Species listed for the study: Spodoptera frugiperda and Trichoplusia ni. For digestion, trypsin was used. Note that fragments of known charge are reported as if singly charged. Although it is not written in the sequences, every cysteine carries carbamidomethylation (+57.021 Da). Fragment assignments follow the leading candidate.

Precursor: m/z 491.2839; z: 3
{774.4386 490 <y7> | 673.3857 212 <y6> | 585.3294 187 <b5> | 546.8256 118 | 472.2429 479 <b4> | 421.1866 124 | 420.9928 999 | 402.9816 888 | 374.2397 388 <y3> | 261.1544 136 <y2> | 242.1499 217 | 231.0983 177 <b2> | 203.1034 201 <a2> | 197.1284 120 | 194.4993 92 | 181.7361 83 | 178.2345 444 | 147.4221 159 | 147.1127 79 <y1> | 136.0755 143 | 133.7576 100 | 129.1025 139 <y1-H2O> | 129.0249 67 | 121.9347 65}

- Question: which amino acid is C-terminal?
  Residue: lysine (K).

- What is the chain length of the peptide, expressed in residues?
  Peptide length = 13 residues.

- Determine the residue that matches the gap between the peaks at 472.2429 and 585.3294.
  gap=113.0865; residue=leucine or isoleucine (L/I); residue mass=113.0841

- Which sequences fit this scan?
  TEIQILTDALLNK
Confidence: 99%
Runners-up: none

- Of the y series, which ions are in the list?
  y1, y2, y3, y6 and y7.

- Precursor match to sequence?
  Theoretical m/z 491.2837; mass error +0.3 ppm.

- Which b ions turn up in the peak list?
  b2, b4 and b5.